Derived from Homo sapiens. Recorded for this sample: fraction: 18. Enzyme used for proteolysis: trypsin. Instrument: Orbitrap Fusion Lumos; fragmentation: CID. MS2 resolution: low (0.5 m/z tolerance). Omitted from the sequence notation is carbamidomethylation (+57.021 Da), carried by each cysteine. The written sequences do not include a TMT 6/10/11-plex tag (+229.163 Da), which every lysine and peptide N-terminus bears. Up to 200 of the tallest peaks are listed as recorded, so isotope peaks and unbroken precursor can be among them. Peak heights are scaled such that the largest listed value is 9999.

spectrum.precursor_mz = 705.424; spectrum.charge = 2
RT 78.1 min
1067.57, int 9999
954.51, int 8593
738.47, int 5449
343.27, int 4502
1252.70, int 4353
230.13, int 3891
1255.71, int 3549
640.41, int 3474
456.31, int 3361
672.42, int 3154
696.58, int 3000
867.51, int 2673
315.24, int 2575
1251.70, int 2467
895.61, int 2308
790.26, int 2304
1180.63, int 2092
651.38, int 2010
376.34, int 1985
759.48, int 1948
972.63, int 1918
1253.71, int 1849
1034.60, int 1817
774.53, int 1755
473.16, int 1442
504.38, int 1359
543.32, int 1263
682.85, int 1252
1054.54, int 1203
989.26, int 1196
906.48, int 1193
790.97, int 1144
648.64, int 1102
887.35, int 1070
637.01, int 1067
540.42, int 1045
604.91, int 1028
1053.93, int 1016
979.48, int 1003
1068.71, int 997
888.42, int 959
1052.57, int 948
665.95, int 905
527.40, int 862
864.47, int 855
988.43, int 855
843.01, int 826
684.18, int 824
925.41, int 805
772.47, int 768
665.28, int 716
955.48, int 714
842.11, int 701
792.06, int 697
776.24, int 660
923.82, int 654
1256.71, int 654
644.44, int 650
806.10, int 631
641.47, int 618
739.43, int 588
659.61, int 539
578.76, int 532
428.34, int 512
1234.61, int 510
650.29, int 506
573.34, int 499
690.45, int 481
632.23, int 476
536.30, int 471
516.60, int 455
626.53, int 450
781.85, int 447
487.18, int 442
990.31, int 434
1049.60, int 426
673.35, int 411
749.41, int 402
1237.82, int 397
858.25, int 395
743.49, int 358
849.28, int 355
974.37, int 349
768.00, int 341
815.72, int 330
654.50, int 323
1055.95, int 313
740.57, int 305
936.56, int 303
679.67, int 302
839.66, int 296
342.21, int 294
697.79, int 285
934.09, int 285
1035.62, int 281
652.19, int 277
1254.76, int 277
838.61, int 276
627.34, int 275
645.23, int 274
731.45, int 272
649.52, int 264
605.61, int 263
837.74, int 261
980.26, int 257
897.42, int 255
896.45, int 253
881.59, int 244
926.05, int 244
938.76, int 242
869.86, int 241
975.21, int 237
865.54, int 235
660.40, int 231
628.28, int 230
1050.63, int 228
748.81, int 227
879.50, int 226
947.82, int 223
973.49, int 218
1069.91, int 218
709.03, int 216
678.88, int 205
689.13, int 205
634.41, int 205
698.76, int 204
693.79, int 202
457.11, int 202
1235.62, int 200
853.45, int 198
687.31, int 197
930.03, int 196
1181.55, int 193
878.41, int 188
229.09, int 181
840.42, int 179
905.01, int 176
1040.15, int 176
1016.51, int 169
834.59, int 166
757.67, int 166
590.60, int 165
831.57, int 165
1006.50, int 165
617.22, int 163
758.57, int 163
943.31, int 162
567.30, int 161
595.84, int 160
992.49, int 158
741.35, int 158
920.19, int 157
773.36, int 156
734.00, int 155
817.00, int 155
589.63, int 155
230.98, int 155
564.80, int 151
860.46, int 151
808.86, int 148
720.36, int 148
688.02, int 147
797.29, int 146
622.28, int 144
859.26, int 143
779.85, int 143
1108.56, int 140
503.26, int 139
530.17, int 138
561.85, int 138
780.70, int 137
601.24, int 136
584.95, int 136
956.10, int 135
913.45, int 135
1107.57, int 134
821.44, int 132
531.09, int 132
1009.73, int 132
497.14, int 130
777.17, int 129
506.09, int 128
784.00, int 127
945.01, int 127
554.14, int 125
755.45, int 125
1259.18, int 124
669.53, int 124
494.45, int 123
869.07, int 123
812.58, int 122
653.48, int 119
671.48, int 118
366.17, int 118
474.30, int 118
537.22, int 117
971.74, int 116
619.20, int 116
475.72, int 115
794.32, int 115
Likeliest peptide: IISESFQK, near certain, 99%
Calculated monoisotopic mass: 1408.8332 Da; Share of listed intensity explained: 41%; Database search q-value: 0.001; Protein: T-complex protein 1 subunit delta (CCT4, P50991); Neutral mass: 1408.833 Da
Annotated peaks: [(1067.57, "y7+"), (954.51, "y6+"), (738.47, "y4+"), (343.27, "b1+"), (456.31, "b2+"), (672.42, "b4+"), (696.58, "parent-H2O++"), (867.51, "y5+"), (315.24, "a1+"), (651.38, "y3+"), (376.34, "y1+"), (759.48, "b5+"), (1034.60, "b7+"), (504.38, "y2+"), (543.32, "b3+"), (906.48, "b6+"), (1068.71, "y7+ 13C"), (955.48, "y6+ 13C"), (644.44, "a4+"), (739.43, "y4+ 13C"), (428.34, "a2+"), (1049.60, "y7-H2O+"), (673.35, "b4+ 13C"), (654.50, "b4-H2O+"), (936.56, "y6-H2O+"), (1035.62, "b7+ 13C"), (652.19, "y3+ 13C"), (634.41, "y3-NH3+")]